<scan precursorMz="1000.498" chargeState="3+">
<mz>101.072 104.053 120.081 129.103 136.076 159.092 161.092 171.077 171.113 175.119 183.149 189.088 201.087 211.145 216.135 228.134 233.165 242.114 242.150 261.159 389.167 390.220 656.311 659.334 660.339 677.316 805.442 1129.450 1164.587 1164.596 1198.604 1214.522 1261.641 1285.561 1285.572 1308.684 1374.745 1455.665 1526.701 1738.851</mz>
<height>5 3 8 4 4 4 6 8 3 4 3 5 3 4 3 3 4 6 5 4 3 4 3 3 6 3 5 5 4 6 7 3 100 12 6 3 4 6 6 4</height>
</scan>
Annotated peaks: 175.119 -> y1, 805.442 -> y6, 1164.587 -> y9, 1261.641 -> y10, 171.113 -> b2, 1214.522 -> b10, 1285.561 -> b11, 1455.665 -> b13, 1526.701 -> b14, 1738.851 -> b16, 183.149 -> int(LP-CO), 211.145 -> int(LP), 228.134 -> int(GAV), 242.150 -> int(AIG), 101.072 -> imm Q, 104.053 -> imm M, 120.081 -> imm F, 159.092 -> imm W
Interpretation: LGEEMFQHQNAIGAVLPPFDSWLLMR
Probability correct: 90%
Also possible: none
PTMs: none
Elemental formula: C137H207N35O37S2
Theoretical neutral mass: 2998.4834 Da
Protein's organism: Bacillus subtilis
Observed mass: 2998.472 Da
Residues the ladder does not order: L1-G2, E3-N10, I12-G13, V15-L16, P18-D20, S21-M25

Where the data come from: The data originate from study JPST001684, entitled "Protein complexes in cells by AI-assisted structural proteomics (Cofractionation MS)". Sample source (organism): Bacillus subtilis subsp. subtilis str. 168. Conditions of this sample: strain: 168. Proteolytic enzyme: trypsin. The data come from Q Exactive.